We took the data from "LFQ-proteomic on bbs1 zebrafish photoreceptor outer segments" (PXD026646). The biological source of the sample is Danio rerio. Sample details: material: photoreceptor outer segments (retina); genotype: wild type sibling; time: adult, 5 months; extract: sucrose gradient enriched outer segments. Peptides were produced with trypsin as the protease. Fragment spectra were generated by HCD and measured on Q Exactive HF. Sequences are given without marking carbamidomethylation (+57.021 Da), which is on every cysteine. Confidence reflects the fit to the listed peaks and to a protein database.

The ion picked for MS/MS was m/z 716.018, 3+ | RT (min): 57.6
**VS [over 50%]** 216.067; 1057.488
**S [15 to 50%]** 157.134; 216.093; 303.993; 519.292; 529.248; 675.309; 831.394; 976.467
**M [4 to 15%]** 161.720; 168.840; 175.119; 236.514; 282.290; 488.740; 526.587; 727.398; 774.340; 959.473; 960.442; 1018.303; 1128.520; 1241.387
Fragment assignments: y1 = 175.119, y6 = 675.309, y8 = 831.394, y9 = 960.442, y10 = 1057.488, y10++ = 529.248, b9 = 976.467, b9++ = 488.740, a2 = 157.134
Interpretation: AIGKDDFTQIPEGVNGAEER
ID confidence: fairly high, 90%
Other contenders: none found
Intensity explained: 45%
Protein: Dihydropyrimidinase-related protein 3 (dpysl3, Q52PJ5)
Location: 342-361
Protein's organism: Danio rerio
Measured neutral mass: 2145.032 Da